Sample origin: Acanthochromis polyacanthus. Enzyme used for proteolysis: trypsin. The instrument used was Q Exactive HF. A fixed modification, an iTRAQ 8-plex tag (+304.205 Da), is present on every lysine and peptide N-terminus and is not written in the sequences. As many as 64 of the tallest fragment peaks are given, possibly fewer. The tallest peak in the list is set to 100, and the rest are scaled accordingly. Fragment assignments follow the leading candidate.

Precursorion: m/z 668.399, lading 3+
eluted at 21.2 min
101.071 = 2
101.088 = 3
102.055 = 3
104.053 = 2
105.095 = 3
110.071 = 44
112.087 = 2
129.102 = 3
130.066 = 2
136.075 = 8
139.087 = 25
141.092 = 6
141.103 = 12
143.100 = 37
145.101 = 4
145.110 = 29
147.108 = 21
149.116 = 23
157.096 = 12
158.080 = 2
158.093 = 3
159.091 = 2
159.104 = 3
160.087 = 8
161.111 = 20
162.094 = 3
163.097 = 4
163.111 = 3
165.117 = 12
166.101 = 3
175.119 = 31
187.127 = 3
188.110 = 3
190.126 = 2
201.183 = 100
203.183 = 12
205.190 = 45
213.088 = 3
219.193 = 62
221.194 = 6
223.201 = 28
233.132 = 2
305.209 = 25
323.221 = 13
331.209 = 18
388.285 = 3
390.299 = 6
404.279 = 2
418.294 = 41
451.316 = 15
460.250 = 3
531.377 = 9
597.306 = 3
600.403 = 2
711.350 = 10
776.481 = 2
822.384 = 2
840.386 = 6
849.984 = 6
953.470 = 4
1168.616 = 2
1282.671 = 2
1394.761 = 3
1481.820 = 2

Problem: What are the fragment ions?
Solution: 102.055 [imm. E]; 110.071 [imm. H]; 112.087 [imm. R-NH3]; 158.093 [y1-NH3]; 175.119 [y1]; 305.209 [whole tag]; 331.209 [y3]; 390.299 [a1]; 418.294 [b1]; 460.250 [y4]; 531.377 [b2]; 597.306 [y5]; 600.403 [b3-H2O]; 711.350 [y6]; 822.384 [y7-H2O]; 840.386 [y7]; 953.470 [y8]

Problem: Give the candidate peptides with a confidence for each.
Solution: IISKLENHEGVR
Confidence in the match: 99%
Other possibilities: none

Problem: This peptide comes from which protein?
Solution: Pyruvate kinase (A0A3Q1FHT2), residues 268 to 279 (not unique: other genes encoding it, 2).